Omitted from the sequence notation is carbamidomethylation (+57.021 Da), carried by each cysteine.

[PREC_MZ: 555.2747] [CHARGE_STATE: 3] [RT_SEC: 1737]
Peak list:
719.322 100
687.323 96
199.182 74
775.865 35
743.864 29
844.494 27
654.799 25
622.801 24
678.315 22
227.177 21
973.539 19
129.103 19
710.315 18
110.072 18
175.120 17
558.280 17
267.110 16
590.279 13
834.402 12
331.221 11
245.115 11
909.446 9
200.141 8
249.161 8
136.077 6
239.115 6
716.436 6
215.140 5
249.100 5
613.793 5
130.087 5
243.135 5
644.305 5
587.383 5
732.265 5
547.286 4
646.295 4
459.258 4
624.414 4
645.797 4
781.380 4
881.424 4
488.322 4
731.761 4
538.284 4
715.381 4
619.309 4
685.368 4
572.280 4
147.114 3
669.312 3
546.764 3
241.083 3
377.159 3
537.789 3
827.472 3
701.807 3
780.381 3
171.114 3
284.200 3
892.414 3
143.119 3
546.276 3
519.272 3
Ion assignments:
y1	175.120
y2	331.221
y8²⁺	546.764
y9²⁺	590.279
y10²⁺	654.799
y11²⁺	719.322
y12²⁺	775.865
b2	227.177
y4-NH3	572.280
y5-NH3	685.368
y9-CH4SO²⁺	558.280
y10-CH4SO²⁺	622.801
y10-H2O²⁺	645.797
y11-CH4SO²⁺	687.323
y11-H2O²⁺	710.315
y12-CH4SO²⁺	743.864
b6-NH3	669.312
a2	199.182
internal LE-CO	215.140
internal LE	243.135
y10-H2O²⁺+i	646.295
Interpretation: LLEESNM(+15.99)ELEERR
How sure: very strong, 99%
Elemental formula: C67H114N20O27S
Theoretical neutral mass: 1662.7883 Da
Mass error: +8.4 ppm
Backbone bonds with an ion: 7 of 12
Protein match: Kinesin-like protein KIF3A (KIF3A, Q9Y496)
Species: Homo sapiens
Precursor neutral mass: 1662.802 Da
Order not fixed by the main ion series: N6-E11

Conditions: The sample is from Homo sapiens. Peptides were produced with trypsin as the protease. Fragmentation by HCD.